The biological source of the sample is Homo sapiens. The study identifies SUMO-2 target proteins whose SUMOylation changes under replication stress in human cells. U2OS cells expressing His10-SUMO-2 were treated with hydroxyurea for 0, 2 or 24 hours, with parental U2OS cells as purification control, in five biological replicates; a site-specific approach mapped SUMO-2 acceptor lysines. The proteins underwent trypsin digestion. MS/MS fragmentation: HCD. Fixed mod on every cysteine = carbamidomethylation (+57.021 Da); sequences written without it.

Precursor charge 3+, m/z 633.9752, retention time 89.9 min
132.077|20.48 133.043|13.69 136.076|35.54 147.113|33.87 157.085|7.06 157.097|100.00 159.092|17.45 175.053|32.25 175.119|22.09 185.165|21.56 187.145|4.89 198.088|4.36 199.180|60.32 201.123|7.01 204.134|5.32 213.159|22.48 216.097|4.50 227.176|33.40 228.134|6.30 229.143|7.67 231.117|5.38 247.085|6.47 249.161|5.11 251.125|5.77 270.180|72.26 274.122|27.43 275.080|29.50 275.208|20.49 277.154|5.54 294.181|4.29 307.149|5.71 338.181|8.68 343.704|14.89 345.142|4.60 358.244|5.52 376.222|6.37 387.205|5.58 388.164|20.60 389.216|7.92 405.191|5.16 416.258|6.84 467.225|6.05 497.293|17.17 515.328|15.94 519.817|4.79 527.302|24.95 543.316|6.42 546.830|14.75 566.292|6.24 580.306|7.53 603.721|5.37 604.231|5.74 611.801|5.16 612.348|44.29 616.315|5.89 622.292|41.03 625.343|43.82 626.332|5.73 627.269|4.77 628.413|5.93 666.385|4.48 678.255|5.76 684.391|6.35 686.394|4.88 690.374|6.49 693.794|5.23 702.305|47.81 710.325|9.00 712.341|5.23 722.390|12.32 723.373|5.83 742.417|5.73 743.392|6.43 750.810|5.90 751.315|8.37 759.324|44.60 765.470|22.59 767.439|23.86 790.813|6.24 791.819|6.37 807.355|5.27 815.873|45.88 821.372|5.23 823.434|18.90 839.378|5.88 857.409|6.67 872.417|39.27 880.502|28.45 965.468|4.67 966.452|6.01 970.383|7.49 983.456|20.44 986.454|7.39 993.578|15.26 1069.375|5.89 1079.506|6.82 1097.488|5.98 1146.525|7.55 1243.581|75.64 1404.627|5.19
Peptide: [+43.0058]-ILLNCPYCTFNADKK - 99%
Modified residues: carbamylation on the N-terminus
Formula: C83H130N22O25S2
Theoretical neutral mass: 1898.9019 Da
Protein match: Activity-dependent neuroprotector homeobox protein (ADNP, Q9H2P0)
Organism: Homo sapiens
Observed mass: 1898.904 Da
Annotation: 147.113: y1, 275.208: y2, 722.390: y6, 823.434: y7, 983.456: y8, 1146.525: y9, 1243.581: y10, 622.292: y10++, 702.305: y11++, 759.324: y12++, 815.873: y13++, 872.417: y14++, 157.097: b1, 270.180: b2, 965.468: y8-H2O, 966.452: y8-NH3, 693.794: y11-NH3++, 750.810: y12-NH3++, 807.355: y13-NH3++, 199.180: internal-LL-CO, 227.176: internal-LL, 228.134: internal-LN, 247.085: internal-NC-CO, 275.080: internal-NC, 388.164: internal-LNC, 133.043: imm. C(cam), 136.076: imm. Y, 751.315: y12-NH3++ isotope